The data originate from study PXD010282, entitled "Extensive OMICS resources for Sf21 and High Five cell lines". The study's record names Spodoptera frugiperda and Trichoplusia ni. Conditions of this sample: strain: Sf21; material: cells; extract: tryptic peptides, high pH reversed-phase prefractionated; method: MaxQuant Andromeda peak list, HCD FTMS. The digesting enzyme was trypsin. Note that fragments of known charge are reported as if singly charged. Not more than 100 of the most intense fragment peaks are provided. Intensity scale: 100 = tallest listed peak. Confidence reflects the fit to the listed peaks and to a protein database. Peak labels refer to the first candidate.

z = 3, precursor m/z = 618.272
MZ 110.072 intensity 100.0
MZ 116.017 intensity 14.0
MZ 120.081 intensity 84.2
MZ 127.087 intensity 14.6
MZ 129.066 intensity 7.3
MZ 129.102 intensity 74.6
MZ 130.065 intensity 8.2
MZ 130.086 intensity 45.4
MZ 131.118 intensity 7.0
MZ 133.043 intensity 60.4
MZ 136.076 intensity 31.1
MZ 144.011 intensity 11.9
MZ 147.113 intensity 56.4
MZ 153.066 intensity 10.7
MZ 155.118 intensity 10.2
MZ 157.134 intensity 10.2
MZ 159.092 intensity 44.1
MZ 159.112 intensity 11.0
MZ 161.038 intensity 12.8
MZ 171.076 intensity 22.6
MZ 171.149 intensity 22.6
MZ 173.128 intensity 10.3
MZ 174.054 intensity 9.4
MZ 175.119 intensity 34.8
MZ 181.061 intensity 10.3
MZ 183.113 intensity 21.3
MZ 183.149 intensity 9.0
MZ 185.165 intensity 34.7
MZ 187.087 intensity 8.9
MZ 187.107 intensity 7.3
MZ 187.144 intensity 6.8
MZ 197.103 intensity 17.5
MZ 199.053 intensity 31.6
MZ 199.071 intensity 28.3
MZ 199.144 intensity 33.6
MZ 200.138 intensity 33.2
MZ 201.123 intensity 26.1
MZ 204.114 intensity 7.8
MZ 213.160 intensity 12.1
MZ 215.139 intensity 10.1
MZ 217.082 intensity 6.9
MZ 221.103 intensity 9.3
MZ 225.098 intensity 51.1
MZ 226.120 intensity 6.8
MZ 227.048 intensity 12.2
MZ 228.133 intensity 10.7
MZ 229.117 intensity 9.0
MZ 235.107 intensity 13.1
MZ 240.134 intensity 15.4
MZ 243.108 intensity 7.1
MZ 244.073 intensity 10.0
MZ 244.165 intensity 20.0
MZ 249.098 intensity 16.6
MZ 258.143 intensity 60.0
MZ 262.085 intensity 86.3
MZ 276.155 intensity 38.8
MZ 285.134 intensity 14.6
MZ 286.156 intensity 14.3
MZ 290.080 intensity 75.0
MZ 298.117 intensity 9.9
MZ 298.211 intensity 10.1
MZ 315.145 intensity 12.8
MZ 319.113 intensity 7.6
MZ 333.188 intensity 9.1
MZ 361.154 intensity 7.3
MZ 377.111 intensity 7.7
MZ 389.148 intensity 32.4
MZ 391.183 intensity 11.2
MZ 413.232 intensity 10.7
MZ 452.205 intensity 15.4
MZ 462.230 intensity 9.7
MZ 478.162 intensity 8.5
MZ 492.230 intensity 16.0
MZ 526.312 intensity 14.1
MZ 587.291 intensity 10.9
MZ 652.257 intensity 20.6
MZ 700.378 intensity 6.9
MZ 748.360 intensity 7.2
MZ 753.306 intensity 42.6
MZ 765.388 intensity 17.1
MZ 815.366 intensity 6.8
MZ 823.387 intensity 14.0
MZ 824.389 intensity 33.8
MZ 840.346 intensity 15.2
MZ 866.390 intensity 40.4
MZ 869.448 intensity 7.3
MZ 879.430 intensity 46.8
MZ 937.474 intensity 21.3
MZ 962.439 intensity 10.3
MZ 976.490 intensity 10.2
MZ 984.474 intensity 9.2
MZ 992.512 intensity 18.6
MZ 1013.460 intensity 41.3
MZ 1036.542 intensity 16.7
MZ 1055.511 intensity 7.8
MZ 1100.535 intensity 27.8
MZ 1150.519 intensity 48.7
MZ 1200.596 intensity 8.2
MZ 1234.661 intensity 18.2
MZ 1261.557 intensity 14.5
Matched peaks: H immonium 110.072, a2 262.085, F immonium 120.081, b2 290.080, y1-H2O 129.102, a1 133.043, y2-H2O 258.143, y1 147.113, y9 1150.519, y1-NH3 130.086, W immonium 159.092, y6 753.306, y8 1013.460, y7 866.390, y2 276.155, b3 389.148, int(TD-H2O) 199.071, int(EV-CO) 201.123, y5 652.257, y4 492.230, int(WQH) 452.205, b6 840.346, int(HF) 285.134, y10-NH3 1261.557, int(VW) 286.156, int(WQ) 315.145, y3 391.183, int(LT) 215.139, int(EV) 229.117, y3-H2O 2+ 187.087, int(TC(cam)TD) 478.162, int(C(cam)TD) 377.111, a3 361.154, int(TD) 217.082, int(LT-CO) 187.144
Putative peptide: C(cam)EVWQHFLTC(cam)TDEK
ID confidence: 99%
Formula: C80H117N21O26S2
Backbone bonds with an ion: 11 of 13
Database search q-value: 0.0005
Measured neutral mass: 1851.794 Da
Order not shown by the fragments: C1-E2, W4-Q5